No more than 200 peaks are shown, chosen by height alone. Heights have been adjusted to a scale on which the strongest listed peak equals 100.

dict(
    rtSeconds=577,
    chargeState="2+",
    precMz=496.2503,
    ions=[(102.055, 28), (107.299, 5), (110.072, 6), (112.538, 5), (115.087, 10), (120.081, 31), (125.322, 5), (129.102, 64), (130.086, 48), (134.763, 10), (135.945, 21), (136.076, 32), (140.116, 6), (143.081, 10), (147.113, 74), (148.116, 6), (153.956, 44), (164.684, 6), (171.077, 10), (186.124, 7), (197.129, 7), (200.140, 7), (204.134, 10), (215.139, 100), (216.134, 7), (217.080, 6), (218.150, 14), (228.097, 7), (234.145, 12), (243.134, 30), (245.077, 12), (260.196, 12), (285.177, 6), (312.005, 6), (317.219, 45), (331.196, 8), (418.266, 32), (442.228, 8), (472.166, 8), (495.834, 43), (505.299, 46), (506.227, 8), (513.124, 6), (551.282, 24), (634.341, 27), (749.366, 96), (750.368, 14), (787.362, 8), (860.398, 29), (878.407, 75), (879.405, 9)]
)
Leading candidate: IEDESTGLK
Estimated probability: 99%
Close rivals: none
Elemental formula: C41H70N10O18 | Theoretical neutral mass: 990.4870 Da | Intensity explained: 65% | Cleavages seen: 8 of 8 | Observed mass: 990.486 Da | Termini: one end was not made by the enzyme | Stretches of unproven order: none
Matched peaks: 102.055 -> imm. E; 129.102 -> y1-H2O; 130.086 -> y1-NH3; 147.113 -> y1; 148.116 -> y1 isotope; 215.139 -> a2; 217.080 -> internal-ES; 243.134 -> b2; 245.077 -> internal-ED; 260.196 -> y2; 317.219 -> y3; 418.266 -> y4; 505.299 -> y5; 634.341 -> y6; 749.366 -> y7; 750.368 -> y7 isotope; 860.398 -> y8-H2O; 878.407 -> y8; 879.405 -> y8 isotope

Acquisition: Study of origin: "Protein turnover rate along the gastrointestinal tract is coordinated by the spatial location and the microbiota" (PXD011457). organism=Mus musculus. Recorded for this sample: fraction: SAX fraction pH 3. The digestion used trypsin. Note that fragmentation was by HCD.